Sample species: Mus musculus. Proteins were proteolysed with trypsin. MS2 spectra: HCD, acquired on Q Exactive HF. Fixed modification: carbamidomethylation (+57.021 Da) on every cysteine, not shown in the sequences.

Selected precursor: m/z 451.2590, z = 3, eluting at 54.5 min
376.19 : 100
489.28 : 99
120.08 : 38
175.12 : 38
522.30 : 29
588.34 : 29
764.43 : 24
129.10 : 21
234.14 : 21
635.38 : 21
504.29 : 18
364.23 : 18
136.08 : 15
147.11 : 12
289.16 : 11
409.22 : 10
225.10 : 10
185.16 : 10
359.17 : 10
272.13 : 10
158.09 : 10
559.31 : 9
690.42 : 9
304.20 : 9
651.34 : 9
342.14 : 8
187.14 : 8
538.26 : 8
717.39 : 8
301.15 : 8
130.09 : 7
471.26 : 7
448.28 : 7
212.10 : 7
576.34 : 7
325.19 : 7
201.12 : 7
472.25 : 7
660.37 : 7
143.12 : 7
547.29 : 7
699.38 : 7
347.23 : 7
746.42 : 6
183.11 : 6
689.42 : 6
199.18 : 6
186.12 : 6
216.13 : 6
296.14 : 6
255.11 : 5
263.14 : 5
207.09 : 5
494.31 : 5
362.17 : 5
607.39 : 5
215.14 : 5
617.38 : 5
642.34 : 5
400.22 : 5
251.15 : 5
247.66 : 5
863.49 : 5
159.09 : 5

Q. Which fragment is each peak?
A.
175.12: y(1) +R
289.16: y(2) +N
376.19: y(3) +S
489.28: y(4) +L
588.34: y(5) +V
717.39: y(6) +E
364.23: b(3) +LLH
522.30: b(5) +SA
635.38: b(6) +L
764.43: b(7) +E
863.49: b(8) +V
158.09: y(1)-17
272.13: y(2)-17
359.17: y(3)-17
471.26: y(4)-18
472.25: y(4)-17
699.38: y(6)-18
504.29: b(5)-18
617.38: b(6)-18
746.42: b(7)-18
199.18: a(2)
494.31: a(5)
607.39: a(6)
183.11: LS-18 internal
201.12: LS internal
207.09: HS-18 internal
225.10: HS internal
251.15: LH internal
296.14: HSA internal
409.22: LHSA internal

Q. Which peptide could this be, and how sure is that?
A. {"LLHSALEVLSNR": "high"}

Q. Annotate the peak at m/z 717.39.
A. The peak at m/z 717.39 belongs to y(6), i.e. the last 6 residues (EVLSNR), charge 1+.

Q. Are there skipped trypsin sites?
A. None.

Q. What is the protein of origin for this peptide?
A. Fanconi anemia group D2 protein homolog (Fancd2, Q80V62), residues 1084 to 1095.

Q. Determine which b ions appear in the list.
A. b3, b5, b6, b7 and b8.